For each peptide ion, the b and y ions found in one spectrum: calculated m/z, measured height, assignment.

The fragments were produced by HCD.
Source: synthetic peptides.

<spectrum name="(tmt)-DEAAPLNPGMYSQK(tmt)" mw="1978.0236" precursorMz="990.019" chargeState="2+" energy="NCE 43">
<mz>345.197 376.276 474.240 504.334 545.277 591.366 616.314 713.367 754.430 826.451 885.470 940.494 942.492 1039.544 1094.568 1153.587 1363.724</mz>
<relInt>0.53 0.32 1.00 0.15 0.93 0.23 0.70 0.12 0.12 0.08 0.05 0.09 0.04 0.20 0.01 0.02 0.02</relInt>
<ann>"b1" "y1" "b2" "y2" "b3" "y3" "b4" "b5" "y4" "b6" "y5" "b7" "y6" "y7" "b9" "y8" "y10"</ann>
</spectrum>

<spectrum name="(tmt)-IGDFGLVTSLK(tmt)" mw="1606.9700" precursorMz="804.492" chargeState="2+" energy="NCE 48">
<mz>343.254 376.276 400.276 489.360 515.303 576.392 662.371 677.440 719.393 776.508 832.477 889.592 931.545 946.613 1032.593 1093.682</mz>
<relInt>0.31 0.43 0.14 0.14 1.00 0.15 0.13 0.12 0.45 0.05 0.22 0.01 0.06 0.02 0.01 0.01</relInt>
<ann>"b1" "y1" "b2" "y2" "b3" "y3" "b4" "y4" "b5" "y5" "b6" "y6" "b7" "y7" "b8" "y8"</ann>
</spectrum>

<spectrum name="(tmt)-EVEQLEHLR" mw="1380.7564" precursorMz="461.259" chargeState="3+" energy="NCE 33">
<mz>175.119 213.135 277.656 288.203 334.198 359.213 398.227 425.262 458.281 462.749 547.788 554.305 587.324 667.389 715.382 795.447 828.466 924.490 957.509</mz>
<relInt>0.38 0.36 0.08 0.34 0.13 0.44 0.03 0.90 1.00 0.01 0.04 0.87 0.91 0.40 0.54 0.07 0.07 0.01 0.05</relInt>
<ann>"y1" "y3²⁺" "y4²⁺" "y2" "y5²⁺" "b1" "y6²⁺" "y3" "b2" "y7²⁺" "b7²⁺" "y4" "b3" "y5" "b4" "y6" "b5" "y7" "b6"</ann>
</spectrum>

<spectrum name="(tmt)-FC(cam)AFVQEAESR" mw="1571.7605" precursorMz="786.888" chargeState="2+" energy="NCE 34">
<mz>175.119 262.151 377.239 462.231 537.269 591.273 608.306 719.332 755.375 818.400 854.443 965.469 982.502 1036.506 1111.544 1196.536 1311.624</mz>
<relInt>0.53 1.00 0.51 0.49 0.34 0.07 0.41 0.09 0.96 0.10 0.60 0.15 0.31 0.22 0.30 0.49 0.19</relInt>
<ann>"y1" "y2" "b1" "y4" "b2" "y5" "b3" "y6" "b4" "y7" "b5" "y8" "b6" "y9" "b7" "y10" "b9"</ann>
</spectrum>

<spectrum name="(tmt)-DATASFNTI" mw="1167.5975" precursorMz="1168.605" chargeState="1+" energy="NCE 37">
<mz>345.197 416.234 517.282 588.319 675.351 822.419 936.462</mz>
<relInt>0.95 0.66 1.00 0.73 0.78 0.18 0.18</relInt>
<ann>"b1" "b2" "b3" "b4" "b5" "b6" "b7"</ann>
</spectrum>

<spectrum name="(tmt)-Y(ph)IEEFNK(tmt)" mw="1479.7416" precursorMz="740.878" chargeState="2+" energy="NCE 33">
<mz>376.276 473.200 490.319 586.284 637.387 715.327 766.430 844.369 895.472 991.438 1008.556 1105.480</mz>
<relInt>0.79 1.00 0.53 0.34 0.65 0.59 0.47 0.54 0.35 0.22 0.34 0.20</relInt>
<ann>"y1" "b1" "y2" "b2" "y3" "b3" "y4" "b4" "y5" "b5" "y6" "b6"</ann>
</spectrum>